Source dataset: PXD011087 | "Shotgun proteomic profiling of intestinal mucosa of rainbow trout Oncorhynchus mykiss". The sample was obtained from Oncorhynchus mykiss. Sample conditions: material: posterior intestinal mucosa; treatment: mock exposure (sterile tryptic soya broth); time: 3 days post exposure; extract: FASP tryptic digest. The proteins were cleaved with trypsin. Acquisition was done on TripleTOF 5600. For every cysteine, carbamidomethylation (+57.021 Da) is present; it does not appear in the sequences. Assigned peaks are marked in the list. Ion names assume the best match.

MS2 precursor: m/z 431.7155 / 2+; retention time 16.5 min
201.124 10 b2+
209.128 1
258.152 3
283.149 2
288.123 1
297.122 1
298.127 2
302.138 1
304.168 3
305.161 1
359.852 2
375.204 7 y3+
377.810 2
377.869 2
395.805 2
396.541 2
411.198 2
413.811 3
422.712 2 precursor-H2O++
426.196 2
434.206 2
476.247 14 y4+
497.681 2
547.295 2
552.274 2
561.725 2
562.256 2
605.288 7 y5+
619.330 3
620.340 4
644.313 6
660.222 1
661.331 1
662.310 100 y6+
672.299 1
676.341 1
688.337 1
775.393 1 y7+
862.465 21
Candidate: SLGETAER 99%
Molecular formula: C34H59N11O15
Theoretical neutral mass: 861.4192 Da
Error: -3.2 ppm
Backbone bonds with an ion: 5 of 7
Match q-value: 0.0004
Neutral mass: 861.416 Da
Order taken from the database: A6-R8